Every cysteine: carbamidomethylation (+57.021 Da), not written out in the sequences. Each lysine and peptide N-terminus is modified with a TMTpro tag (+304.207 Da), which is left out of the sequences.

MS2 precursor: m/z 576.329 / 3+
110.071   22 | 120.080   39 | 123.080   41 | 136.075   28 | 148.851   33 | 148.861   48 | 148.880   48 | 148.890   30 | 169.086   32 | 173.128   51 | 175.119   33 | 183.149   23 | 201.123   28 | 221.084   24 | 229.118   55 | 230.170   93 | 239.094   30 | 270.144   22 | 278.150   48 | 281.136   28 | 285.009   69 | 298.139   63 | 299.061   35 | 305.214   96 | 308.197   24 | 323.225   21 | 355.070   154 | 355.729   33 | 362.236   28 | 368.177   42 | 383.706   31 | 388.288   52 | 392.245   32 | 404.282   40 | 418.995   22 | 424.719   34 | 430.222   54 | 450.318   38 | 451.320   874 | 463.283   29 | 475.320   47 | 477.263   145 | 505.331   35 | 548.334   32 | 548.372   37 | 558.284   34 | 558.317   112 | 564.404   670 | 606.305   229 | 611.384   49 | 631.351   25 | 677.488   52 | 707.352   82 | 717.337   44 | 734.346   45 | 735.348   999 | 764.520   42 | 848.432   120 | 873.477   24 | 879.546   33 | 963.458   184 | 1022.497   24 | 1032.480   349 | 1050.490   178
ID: GDEELDSLIK 99%
Mods: only the fixed ones
Elemental formula: C63[13C]14H129N13[15N]4O26
Calculated mass: 1725.9646 Da
Bonds covered: 9 of 9
Neutral mass: 1725.965 Da
Order taken from the database: none
Annotation:
y1	451.32
y2	564.40
y3	677.49
y4	764.52
y5	879.55
b1	362.24
b2	477.26
b3	606.31
b4	735.35
b5	848.43
b6	963.46
b7	1050.49
b4-H2O	717.34
b7-H2O	1032.48
a4	707.35
a7	1022.50
internal SL-CO	173.13
internal SL	201.12
internal LD	229.12
whole tag	305.21

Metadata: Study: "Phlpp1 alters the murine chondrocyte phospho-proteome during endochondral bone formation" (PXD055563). In terms of species, the sample is from Mus musculus. The sample was digested using trypsin. The experiment used Orbitrap Fusion Lumos as its mass spectrometer.